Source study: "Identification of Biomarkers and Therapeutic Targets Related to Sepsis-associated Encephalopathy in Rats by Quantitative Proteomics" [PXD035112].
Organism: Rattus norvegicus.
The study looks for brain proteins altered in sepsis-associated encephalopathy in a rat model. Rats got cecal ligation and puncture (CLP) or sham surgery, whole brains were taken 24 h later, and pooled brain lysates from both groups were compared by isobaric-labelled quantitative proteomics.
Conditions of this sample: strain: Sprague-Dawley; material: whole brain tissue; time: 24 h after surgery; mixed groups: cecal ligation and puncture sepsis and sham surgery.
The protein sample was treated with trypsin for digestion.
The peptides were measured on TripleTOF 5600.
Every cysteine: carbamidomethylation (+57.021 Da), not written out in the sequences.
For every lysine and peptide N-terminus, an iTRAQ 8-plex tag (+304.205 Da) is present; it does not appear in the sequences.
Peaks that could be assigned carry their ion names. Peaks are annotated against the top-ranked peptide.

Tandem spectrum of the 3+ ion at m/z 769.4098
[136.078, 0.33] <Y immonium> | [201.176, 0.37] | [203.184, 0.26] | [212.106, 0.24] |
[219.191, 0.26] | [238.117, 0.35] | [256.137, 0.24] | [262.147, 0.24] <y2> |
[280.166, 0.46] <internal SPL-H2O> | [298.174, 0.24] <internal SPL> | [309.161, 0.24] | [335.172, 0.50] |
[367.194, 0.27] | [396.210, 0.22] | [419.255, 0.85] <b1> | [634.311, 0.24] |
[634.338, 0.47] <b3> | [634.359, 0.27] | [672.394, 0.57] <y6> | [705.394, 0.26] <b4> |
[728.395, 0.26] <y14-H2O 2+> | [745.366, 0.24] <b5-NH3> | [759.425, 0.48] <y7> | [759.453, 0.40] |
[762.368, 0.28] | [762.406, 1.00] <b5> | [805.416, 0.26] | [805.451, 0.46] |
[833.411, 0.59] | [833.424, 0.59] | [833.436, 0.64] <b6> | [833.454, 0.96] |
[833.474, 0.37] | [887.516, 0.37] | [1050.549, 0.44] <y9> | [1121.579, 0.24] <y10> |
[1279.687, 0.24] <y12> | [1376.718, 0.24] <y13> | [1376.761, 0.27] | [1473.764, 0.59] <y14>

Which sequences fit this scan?
#1 NTNAGAPPGTAYQSPLSLSR [99%]

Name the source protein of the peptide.
2-oxoglutarate dehydrogenase complex component E1 (Ogdh, Q5XI78), residues 82 to 101.

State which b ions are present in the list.
b1, b3, b4, b5 and b6.

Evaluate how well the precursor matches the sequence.
Against the calculated m/z of 769.4063, the error is +4.6 ppm.

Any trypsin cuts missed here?
There are none.